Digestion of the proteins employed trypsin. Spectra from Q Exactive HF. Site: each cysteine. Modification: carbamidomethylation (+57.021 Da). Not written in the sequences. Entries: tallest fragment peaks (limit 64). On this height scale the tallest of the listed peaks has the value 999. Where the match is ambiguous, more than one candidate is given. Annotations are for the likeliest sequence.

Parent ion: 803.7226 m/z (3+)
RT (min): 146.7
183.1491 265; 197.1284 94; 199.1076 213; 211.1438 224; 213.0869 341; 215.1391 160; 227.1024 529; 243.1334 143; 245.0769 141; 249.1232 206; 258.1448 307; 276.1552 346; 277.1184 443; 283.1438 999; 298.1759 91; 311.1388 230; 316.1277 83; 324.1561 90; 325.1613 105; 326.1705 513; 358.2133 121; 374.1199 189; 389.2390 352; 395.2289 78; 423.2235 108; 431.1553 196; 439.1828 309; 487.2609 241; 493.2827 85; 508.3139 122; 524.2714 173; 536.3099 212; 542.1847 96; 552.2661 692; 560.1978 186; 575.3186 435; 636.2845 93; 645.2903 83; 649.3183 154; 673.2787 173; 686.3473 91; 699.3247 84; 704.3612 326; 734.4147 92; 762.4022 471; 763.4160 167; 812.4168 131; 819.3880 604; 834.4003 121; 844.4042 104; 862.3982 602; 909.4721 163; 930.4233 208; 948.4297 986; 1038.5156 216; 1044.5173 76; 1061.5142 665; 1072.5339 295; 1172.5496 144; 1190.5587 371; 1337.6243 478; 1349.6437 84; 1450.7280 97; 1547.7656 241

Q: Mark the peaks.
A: 276.1552 [y2], 389.2390 [y3], 575.3186 [y4], 704.3612 [y5], 819.3880 [y6], 948.4297 [y7], 1061.5142 [y8], 1190.5587 [y9], 1337.6243 [y10], 1547.7656 [y12], 311.1388 [b2], 862.3982 [b7], 1072.5339 [b9], 258.1448 [y2-H2O], 686.3473 [y5-H2O], 930.4233 [y7-H2O], 1172.5496 [y9-H2O], 283.1438 [a2], 834.4003 [a7], 183.1491 [LP-CO internal], 199.1076 [PE-CO internal], 211.1438 [LP internal], 213.0869 [PD internal], 215.1391 [EI-CO internal], 227.1024 [PE internal], 243.1334 [EI internal], 245.0769 [ED internal], 249.1232 [FE-CO internal], 277.1184 [FE internal], 316.1277 [EW internal], 324.1561 [PEP internal], 326.1705 [PDL internal], 358.2133 [PIF internal], 374.1199 [EDE internal], 423.2235 [PDLP internal], 431.1553 [DEW internal], 439.1828 [PEPD internal], 536.3099 [PDLPI internal], 552.2661 [PEPDL internal], 560.1978 [EDEW internal], 649.3183 [PEPDLP internal]

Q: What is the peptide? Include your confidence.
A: YFPEPDLPIFEIEDEWIEK (99%)